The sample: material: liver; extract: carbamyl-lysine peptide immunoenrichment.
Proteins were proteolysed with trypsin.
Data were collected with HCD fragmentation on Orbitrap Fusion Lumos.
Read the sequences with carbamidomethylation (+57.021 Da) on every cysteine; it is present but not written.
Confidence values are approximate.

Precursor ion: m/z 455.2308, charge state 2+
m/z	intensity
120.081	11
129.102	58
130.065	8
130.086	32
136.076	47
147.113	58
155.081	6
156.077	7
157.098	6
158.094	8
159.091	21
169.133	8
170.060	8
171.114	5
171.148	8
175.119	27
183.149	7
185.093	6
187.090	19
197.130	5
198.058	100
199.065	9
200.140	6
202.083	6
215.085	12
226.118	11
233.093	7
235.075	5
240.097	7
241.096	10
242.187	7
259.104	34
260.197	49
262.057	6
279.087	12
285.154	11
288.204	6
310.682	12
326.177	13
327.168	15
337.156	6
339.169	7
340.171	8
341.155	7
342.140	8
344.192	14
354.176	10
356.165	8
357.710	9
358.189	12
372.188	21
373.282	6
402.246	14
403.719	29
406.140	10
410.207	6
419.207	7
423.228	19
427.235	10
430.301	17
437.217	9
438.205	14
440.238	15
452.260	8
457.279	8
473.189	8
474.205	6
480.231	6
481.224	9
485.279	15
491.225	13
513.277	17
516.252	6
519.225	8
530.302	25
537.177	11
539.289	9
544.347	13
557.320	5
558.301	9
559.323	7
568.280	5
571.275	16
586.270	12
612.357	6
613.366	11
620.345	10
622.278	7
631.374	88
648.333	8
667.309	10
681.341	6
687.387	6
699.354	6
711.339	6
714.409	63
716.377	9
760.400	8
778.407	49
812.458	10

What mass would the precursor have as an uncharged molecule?
Take the m/z, subtract 1.00728, multiply what remains by 2, and you get 908.447 Da.

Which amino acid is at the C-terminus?
Lysine (K).

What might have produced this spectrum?
MM(+15.99)SNGILK
Certainty: probable, 95%

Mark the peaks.
147.11  y1
260.20  y2
373.28  y3
430.30  y4
544.35  y5
631.37  y6
778.41  y7
279.09  b2
537.18  b5
129.10  y1-H2O
130.09  y1-NH3
242.19  y2-H2O
613.37  y6-H2O
714.41  y7-CH4SO
760.40  y7-H2O
215.09  b2-CH4SO
423.23  parent-CH4SO++
259.10  int SNG
285.15  int NGI
372.19  int SNGI
406.14  int M(+15.99)SNG

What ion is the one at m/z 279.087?
The m/z 279.087 peak is b2, meaning the first 2 residues (MM), charge 1+.

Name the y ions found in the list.
y1, y2, y3, y4, y5, y6 and y7.

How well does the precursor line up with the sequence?
Calculated m/z 455.2303 implies an error of +1.2 ppm.

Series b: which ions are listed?
b2 and b5.